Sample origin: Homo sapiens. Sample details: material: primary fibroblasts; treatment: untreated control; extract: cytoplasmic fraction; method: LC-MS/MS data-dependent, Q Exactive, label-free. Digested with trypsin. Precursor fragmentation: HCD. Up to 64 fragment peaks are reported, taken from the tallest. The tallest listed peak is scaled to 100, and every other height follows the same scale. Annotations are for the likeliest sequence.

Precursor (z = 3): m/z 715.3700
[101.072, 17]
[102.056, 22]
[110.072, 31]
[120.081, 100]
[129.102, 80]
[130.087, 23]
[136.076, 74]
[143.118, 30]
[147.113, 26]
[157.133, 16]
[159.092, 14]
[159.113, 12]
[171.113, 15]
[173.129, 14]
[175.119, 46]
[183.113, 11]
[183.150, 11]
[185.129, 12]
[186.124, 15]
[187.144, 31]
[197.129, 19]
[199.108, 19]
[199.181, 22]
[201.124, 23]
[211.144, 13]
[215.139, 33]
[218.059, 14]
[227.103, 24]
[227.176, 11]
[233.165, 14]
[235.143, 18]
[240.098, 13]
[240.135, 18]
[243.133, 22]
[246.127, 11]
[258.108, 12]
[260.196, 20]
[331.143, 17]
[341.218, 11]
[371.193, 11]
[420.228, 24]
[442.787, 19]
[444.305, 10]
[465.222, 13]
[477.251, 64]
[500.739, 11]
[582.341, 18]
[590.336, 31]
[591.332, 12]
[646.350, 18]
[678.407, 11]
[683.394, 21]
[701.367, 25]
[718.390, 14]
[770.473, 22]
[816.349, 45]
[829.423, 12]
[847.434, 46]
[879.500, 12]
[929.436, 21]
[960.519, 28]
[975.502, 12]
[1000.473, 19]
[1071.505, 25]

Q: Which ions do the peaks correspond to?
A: 101.072 = immonium Q, 102.056 = immonium E, 129.102 = y1-H2O, 130.087 = y1-NH3, 136.076 = immonium Y, 147.113 = y1, 260.196 = y2, 331.143 = int(IGC(+57.02)), 371.193 = int(LEQ), 420.228 = y3, 477.251 = y4, 590.336 = y5, 701.367 = y6-NH3, 718.390 = y6, 816.349 = b8, 829.423 = y7-H2O, 847.434 = y7, 929.436 = b9, 960.519 = y8, 1000.473 = b10, 1071.505 = b11

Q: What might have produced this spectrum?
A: APYSGPQDLAALLEQIGC(+57.02)LK
Certainty: 0.90

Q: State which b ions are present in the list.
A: b8, b9, b10 and b11.

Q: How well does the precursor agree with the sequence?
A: Taking 715.3734 as the calculated m/z, the error equals -4.7 ppm.

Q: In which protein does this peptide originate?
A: Ankyrin repeat and SAM domain-containing protein 3 (ANKS3, Q6ZW76), residues 422 to 441.

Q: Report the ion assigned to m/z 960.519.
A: What appears at m/z 960.519 is y8, namely the last 8 residues (LEQIGCLK), charge 1+.